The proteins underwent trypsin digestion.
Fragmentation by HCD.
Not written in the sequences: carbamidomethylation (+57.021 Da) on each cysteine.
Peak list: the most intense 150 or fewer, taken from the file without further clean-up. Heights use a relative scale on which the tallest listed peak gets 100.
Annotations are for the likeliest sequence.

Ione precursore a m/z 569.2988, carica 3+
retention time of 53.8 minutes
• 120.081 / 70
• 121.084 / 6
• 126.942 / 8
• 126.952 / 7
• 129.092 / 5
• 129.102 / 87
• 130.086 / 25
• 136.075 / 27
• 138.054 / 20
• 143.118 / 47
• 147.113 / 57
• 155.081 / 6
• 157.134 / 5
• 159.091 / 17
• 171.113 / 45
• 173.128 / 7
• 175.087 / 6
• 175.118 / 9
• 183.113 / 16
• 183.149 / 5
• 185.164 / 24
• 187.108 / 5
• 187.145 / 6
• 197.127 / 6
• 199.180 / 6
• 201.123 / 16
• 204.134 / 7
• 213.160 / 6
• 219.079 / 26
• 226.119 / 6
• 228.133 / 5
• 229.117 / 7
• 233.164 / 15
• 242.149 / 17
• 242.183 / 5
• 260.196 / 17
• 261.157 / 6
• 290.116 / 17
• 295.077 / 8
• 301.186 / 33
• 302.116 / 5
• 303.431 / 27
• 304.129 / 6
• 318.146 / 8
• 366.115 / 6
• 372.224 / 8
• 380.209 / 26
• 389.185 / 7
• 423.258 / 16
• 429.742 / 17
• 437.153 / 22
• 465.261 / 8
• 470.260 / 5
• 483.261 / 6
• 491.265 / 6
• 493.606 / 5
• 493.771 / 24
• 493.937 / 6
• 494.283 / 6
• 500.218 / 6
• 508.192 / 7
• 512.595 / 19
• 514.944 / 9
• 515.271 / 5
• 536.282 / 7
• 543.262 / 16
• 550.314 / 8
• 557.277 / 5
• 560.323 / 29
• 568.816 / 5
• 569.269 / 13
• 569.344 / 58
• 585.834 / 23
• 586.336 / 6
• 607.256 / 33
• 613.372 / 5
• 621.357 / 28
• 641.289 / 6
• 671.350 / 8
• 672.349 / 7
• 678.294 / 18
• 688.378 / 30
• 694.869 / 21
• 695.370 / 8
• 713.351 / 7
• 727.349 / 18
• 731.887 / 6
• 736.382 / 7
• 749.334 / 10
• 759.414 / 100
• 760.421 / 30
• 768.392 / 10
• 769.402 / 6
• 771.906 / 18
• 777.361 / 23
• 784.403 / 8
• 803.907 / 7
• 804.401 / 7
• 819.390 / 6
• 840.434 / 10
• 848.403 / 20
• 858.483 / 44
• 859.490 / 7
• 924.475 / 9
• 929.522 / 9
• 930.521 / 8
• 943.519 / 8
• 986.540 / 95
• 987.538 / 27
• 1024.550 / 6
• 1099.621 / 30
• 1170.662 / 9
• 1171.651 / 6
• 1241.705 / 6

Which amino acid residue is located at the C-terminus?
K (lysine).

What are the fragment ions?
147.113,y1 +K
260.196,y2 +I
423.258,y3 +Y
560.323,y4 +H
688.378,y5 +Q
759.414,y6 +A
380.209,y6++
858.483,y7 +V
429.742,y7++
929.522,y8 +A
465.261,y8++
986.540,y9 +G
493.771,y9++
1099.621,y10 +L
550.314,y10++
1170.662,y11 +A
585.834,y11++
1241.705,y12 +A
621.357,y12++
694.869,y13++ +M(+15.99)
768.392,y14++ +M(+15.99)
512.595,y14+++
803.907,y15++ +A
171.113,b2 +VA
318.146,b3 +M(+15.99)
607.256,b6 +M(+15.99)AA
777.361,b8 +LG
848.403,b9 +A
129.102,y1-H2O
130.086,y1-NH3
671.350,y5-NH3
771.906,y15-CH4SO++
543.262,b6-CH4SO
784.403,b9-CH4SO
143.118,a2
219.079,int AM(+15.99)
228.133,int GAV
242.149,int ALG
290.116,int M(+15.99)AA
295.077,int M(+15.99)M(+15.99)
366.115,int AM(+15.99)M(+15.99)
437.153,int AM(+15.99)M(+15.99)A
136.075,imm. Y
586.336,y11++ 13C
695.370,y13++ 13C
760.421,y6 13C
859.490,y7 13C
930.521,y8 13C
987.538,y9 13C

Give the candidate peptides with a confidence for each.
VAM(+15.99)M(+15.99)AALGAVAQHYIK
Confidence: confident, 99%
Next best: nothing close